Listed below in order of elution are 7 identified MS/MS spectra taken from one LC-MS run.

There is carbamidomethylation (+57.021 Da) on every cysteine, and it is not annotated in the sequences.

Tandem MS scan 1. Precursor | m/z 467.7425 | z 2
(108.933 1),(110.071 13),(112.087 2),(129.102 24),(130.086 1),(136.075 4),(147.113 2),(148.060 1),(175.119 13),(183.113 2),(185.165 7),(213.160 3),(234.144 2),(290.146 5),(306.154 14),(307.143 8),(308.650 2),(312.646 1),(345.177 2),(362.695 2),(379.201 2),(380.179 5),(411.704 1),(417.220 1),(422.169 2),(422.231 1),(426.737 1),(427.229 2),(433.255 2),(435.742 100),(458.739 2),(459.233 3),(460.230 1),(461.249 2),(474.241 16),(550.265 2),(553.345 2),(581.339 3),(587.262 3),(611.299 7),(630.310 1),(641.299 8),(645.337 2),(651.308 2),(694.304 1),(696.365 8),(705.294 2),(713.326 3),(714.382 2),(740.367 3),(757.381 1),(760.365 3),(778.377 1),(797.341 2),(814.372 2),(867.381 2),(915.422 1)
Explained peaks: y1 at 175.119 | y2 at 290.146 | b2 at 213.160 | b5 at 645.337 | b6 at 760.365 | y5-NH3 at 705.294 | b5-CH4SO at 581.339 | b6-CH4SO at 696.365 | a2 at 185.165 | parent-CH4SO²⁺ at 435.742 | parent-H2O²⁺ at 458.739 | parent-NH3²⁺ at 459.233 | R-NH3 immonium at 112.087
Matches:
  IVM[Oxidation]REDR (0.85)
  something unlisted (0.15)
Bonds covered: 3 of 6

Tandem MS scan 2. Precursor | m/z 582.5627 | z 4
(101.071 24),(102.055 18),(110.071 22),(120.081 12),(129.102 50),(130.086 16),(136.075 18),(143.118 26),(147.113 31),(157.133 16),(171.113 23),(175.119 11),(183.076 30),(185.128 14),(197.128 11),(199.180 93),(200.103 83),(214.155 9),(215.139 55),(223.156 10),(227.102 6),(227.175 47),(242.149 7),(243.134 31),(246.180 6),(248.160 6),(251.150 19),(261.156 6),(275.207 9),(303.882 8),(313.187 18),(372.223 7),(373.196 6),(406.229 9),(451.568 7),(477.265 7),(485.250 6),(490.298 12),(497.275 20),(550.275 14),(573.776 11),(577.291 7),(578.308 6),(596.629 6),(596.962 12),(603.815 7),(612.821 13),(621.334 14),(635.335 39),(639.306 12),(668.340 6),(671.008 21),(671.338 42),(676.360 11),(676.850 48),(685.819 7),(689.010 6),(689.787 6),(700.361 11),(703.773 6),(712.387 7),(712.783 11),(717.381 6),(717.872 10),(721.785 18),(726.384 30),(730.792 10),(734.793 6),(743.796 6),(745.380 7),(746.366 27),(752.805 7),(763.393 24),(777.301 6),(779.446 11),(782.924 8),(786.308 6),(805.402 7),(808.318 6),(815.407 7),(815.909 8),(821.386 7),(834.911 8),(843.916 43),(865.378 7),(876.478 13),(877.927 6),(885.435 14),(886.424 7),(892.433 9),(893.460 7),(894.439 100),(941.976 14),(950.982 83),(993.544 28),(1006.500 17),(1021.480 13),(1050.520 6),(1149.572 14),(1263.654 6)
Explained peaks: y1 at 147.113 | y2 at 248.160 | y4 at 406.229 | y5 at 477.265 | y6 at 578.308 | y7 at 635.335 | y8 at 763.393 | y9 at 876.478 | b2 at 251.150 | b10²⁺ at 612.821 | b11²⁺ at 676.850 | b11³⁺ at 451.568 | b12²⁺ at 726.384 | b13²⁺ at 782.924 | y1-H2O at 129.102 | y1-NH3 at 130.086 | y8-H2O at 745.380 | y8-NH3 at 746.366 | y8-H2O²⁺ at 373.196 | b10-H2O²⁺ at 603.815 | b11-NH3²⁺ at 668.340 | b12-H2O²⁺ at 717.381 | b12-NH3²⁺ at 717.872 | a2 at 223.156 | Q immonium at 101.071 | E immonium at 102.055 | H immonium at 110.071 | F immonium at 120.081
Matches:
  HLKQTKPEFDQVLQGTAASTK (0.99)
Bonds covered: 11 of 20

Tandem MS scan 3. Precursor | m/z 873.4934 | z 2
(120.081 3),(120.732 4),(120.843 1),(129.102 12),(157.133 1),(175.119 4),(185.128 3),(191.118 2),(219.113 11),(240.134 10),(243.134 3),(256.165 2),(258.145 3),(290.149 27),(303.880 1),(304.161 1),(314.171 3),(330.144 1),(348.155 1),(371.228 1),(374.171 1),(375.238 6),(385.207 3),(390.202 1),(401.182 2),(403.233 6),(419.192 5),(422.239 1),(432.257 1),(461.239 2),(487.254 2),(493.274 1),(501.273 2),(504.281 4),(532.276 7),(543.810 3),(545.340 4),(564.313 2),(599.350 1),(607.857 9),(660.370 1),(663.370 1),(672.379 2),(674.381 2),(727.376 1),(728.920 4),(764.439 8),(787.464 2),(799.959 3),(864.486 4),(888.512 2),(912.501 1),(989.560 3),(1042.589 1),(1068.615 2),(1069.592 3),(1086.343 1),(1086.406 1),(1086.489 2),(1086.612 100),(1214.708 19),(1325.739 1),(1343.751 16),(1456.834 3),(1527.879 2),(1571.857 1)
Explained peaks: y1 at 175.119 | y2 at 304.161 | y3 at 432.257 | y4 at 545.340 | y5 at 674.381 | y6 at 787.464 | y7 at 888.512 | y8 at 989.560 | y9 at 1086.612 | y9²⁺ at 543.810 | y10 at 1214.708 | y10²⁺ at 607.857 | y11 at 1343.751 | y11²⁺ at 672.379 | y12 at 1456.834 | y12²⁺ at 728.920 | y13 at 1527.879 | y13²⁺ at 764.439 | y14²⁺ at 799.959 | b2 at 219.113 | b3 at 290.149 | b4 at 403.233 | b5 at 532.276 | b6 at 660.370 | b14 at 1571.857 | y9-NH3 at 1069.592 | y10-NH3²⁺ at 599.350 | y11-H2O at 1325.739 | y11-H2O²⁺ at 663.370 | a2 at 191.118 | a4 at 375.238 | a5 at 504.281 | parent-H2O²⁺ at 864.486 | int(AL-CO) at 157.133 | int(AL) at 185.128 | int(EK-H2O) at 240.134 | int(LE) at 243.134 | int(AAL) at 256.165 | int(EK) at 258.145 | int(ALE) at 314.171 | int(LEK) at 371.228 | int(AALE) at 385.207 | F immonium at 120.081
Matches:
  FAALEKPTTLELKER (0.99)
Bonds covered: 14 of 14

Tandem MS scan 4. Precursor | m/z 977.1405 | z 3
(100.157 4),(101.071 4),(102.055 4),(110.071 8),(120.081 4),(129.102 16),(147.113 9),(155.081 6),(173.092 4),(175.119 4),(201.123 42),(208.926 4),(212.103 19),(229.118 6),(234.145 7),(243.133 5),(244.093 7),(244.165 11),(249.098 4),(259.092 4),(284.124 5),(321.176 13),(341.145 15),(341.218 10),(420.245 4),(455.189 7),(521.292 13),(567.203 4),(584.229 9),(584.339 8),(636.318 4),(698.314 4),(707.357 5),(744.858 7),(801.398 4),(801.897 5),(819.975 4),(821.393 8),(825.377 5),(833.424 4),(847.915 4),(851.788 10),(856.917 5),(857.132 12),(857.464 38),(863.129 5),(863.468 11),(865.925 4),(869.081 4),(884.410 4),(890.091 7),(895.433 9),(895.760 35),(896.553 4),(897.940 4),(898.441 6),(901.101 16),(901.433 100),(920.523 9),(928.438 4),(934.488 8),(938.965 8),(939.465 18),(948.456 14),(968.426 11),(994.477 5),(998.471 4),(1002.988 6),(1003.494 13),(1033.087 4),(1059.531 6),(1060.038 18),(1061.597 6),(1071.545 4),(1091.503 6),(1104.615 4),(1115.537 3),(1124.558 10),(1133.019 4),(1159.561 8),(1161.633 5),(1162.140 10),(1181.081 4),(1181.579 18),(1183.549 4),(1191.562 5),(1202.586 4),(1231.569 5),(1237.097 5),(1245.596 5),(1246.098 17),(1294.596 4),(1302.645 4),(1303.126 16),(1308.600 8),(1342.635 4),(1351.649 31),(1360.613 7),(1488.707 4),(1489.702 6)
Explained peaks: y1 at 147.113 | y2 at 234.145 | y3 at 321.176 | y4 at 420.245 | y5 at 521.292 | y6 at 636.318 | y7 at 707.357 | y8 at 821.393 | y9 at 934.488 | y10 at 1071.545 | y11 at 1231.569 | y12 at 1360.613 | y13 at 1488.707 | y13²⁺ at 744.858 | y14²⁺ at 801.398 | y16²⁺ at 938.965 | y17²⁺ at 1002.988 | y18²⁺ at 1059.531 | y20²⁺ at 1181.081 | y21²⁺ at 1245.596 | y23³⁺ at 901.101 | b2 at 229.118 | b16²⁺ at 998.471 | y1-H2O at 129.102 | y15-NH3²⁺ at 856.917 | y17-NH3²⁺ at 994.477 | y19-NH3²⁺ at 1115.537 | y21-NH3²⁺ at 1237.097 | y23-NH3²⁺ at 1342.635 | a2 at 201.123 | int(PNE) at 341.145 | int(PNEN) at 455.189 | int(PNENE) at 584.229 | Q immonium at 101.071 | E immonium at 102.055 | H immonium at 110.071 | F immonium at 120.081 | y14²⁺ M+1 at 801.897 | y17²⁺ M+1 at 1003.494 | y13 M+1 at 1489.702
Matches:
  DIPNENELQFQIKECHLNADTVSSK (0.99)
Bonds covered: 20 of 24

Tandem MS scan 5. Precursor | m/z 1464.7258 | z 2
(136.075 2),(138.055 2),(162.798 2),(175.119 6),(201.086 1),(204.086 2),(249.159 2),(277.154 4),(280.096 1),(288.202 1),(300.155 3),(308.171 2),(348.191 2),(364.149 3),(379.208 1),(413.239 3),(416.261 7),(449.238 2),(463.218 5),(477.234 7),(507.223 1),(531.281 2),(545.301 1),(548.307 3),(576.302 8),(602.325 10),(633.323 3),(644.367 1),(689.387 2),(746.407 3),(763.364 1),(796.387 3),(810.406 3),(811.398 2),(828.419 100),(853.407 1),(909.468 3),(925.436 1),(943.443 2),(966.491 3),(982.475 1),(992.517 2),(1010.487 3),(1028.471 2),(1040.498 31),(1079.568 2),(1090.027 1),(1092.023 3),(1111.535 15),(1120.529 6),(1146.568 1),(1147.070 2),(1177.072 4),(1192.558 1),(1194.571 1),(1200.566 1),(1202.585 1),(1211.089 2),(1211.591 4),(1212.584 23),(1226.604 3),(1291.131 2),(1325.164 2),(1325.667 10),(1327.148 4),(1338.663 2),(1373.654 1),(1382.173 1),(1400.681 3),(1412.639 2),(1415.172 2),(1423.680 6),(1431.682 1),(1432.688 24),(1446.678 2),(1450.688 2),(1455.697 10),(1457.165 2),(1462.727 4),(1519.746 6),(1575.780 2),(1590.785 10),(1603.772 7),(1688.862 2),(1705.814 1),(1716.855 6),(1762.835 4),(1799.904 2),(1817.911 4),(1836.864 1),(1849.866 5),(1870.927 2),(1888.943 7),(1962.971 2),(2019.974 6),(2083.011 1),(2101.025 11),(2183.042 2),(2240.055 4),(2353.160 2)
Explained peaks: y1 at 175.119 | y2 at 288.202 | y4 at 416.261 | y5 at 545.301 | y6 at 602.325 | y8 at 828.419 | y9 at 943.443 | y10 at 1040.498 | y11 at 1111.535 | y12 at 1212.584 | y13 at 1325.667 | y14 at 1462.727 | y15 at 1519.746 | y16 at 1590.785 | y17 at 1705.814 | y17²⁺ at 853.407 | y18 at 1762.835 | y19 at 1849.866 | y19²⁺ at 925.436 | y21 at 2019.974 | y21²⁺ at 1010.487 | y22 at 2183.042 | y22²⁺ at 1092.023 | y23 at 2240.055 | y23²⁺ at 1120.529 | y24²⁺ at 1177.072 | y25²⁺ at 1226.604 | y26²⁺ at 1291.131 | b2 at 277.154 | b3 at 348.191 | b4 at 477.234 | b5 at 576.302 | b6 at 689.387 | b7 at 746.407 | b8 at 909.468 | b9 at 966.491 | b10 at 1079.568 | b13 at 1338.663 | b16 at 1603.772 | b17 at 1716.855 | b18 at 1817.911 | b19 at 1888.943 | b21 at 2101.025 | y8-H2O at 810.406 | y8-NH3 at 811.398 | y12-H2O at 1194.571 | b18-H2O at 1799.904 | b19-H2O at 1870.927 | b21-H2O at 2083.011 | a2 at 249.159 | a4 at 449.238 | a5 at 548.307 | a16 at 1575.780 | a17 at 1688.862 | int(AE) at 201.086 | int(AEV) at 300.155 | int(GHI) at 308.171 | int(YAE) at 364.149 | int(AGHI) at 379.208 | int(AEVL) at 413.239 | int(YAEV) at 463.218 | Y immonium at 136.075
Matches:
  IYAEVLGYGLSGDAGHITAPDPEGEGALR (0.99)
Bonds covered: 25 of 28

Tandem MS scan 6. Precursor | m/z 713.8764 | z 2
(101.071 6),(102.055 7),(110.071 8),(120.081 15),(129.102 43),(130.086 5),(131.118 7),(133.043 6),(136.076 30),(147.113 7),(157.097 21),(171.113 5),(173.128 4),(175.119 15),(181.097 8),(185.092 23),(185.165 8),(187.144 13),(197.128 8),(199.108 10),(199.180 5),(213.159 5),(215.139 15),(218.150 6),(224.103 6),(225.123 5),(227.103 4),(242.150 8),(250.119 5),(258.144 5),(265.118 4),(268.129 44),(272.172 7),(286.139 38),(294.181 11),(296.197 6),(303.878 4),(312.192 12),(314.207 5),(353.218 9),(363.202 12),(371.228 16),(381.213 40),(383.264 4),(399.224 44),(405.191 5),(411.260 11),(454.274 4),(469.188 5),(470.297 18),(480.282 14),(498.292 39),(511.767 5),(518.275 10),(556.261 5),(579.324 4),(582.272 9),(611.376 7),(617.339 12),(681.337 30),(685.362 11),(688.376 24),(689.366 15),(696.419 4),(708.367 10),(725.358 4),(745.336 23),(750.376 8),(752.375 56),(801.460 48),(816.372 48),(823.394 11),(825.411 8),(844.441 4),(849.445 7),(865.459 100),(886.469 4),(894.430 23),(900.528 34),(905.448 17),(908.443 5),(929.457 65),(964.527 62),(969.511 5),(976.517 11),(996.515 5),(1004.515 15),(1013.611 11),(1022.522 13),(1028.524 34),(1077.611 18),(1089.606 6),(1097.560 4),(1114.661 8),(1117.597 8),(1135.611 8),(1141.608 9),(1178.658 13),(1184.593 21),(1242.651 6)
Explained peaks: y1 at 175.119 | y3 at 469.188 | y4 at 582.272 | y5 at 745.336 | y6 at 816.372 | y7 at 929.457 | y8 at 1028.524 | y9 at 1141.608 | y10 at 1242.651 | b2 at 185.092 | b3 at 286.139 | b4 at 399.224 | b5 at 498.292 | b6 at 611.376 | y3-CH4SO at 405.191 | y4-CH4SO at 518.275 | y5-CH4SO at 681.337 | y6-CH4SO at 752.375 | y7-CH4SO at 865.459 | y8-CH4SO at 964.527 | y9-CH4SO at 1077.611 | y10-CH4SO at 1178.658 | b3-H2O at 268.129 | b4-H2O at 381.213 | b5-H2O at 480.282 | a2 at 157.097 | a3 at 258.144 | a4 at 371.228 | a5 at 470.297 | int(PTL-H2O) at 294.181 | int(TLV-H2O) at 296.197 | int(PTL) at 312.192 | int(TLV) at 314.207 | int(PTLV) at 411.260 | Y immonium at 136.076
Matches:
  SPTLVIAYLM[Oxidation]M[Oxidation]R (0.99)
Bonds covered: 9 of 11

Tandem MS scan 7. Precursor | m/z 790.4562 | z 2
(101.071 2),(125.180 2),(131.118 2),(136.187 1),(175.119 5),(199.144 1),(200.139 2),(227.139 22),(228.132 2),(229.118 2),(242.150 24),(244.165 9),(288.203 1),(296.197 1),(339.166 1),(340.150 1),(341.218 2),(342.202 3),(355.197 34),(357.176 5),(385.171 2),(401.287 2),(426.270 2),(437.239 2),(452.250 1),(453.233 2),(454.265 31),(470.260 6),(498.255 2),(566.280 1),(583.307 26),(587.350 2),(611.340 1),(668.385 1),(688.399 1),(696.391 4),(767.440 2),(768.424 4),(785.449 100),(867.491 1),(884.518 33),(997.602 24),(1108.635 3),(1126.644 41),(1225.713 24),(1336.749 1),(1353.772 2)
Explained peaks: y1 at 175.119 | y2 at 288.203 | y3 at 401.287 | y5 at 587.350 | y6 at 688.399 | y7 at 785.449 | y8 at 884.518 | y9 at 997.602 | y10 at 1126.644 | y11 at 1225.713 | y12 at 1353.772 | b2 at 227.139 | b3 at 355.197 | b4 at 454.265 | b5 at 583.307 | b6 at 696.391 | y7-H2O at 767.440 | y7-NH3 at 768.424 | y8-NH3 at 867.491 | y10-H2O at 1108.635 | y12-NH3 at 1336.749 | y12-H2O²⁺ at 668.385 | b4-NH3 at 437.239 | b5-NH3 at 566.280 | a2 at 199.144 | a4 at 426.270 | int(QV-CO) at 200.139 | int(QV) at 228.132 | int(VE) at 229.118 | int(LQ) at 242.150 | int(QVE-H2O) at 339.166 | int(LQV) at 341.218 | int(VEL) at 342.202 | int(QVE) at 357.176 | int(PTGE) at 385.171 | int(LQVE) at 470.260 | int(PTGEI) at 498.255 | int(PTGEII) at 611.340 | Q immonium at 101.071
Matches:
  [Acetyl]-ALQVELVPTGEIIR (0.99)
Bonds covered: 11 of 13

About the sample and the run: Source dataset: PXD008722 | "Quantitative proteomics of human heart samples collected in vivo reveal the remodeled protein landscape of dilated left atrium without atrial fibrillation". The biological material was derived from Homo sapiens. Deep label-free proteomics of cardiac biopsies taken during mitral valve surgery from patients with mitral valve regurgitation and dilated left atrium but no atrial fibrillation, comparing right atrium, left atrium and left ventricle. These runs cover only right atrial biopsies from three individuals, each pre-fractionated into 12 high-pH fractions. Experimental condition: material: right atrium biopsy; clinical group: mitral valve regurgitation; fraction: 8. The protease used was trypsin. Fragmentation: HCD; instrument: Q Exactive.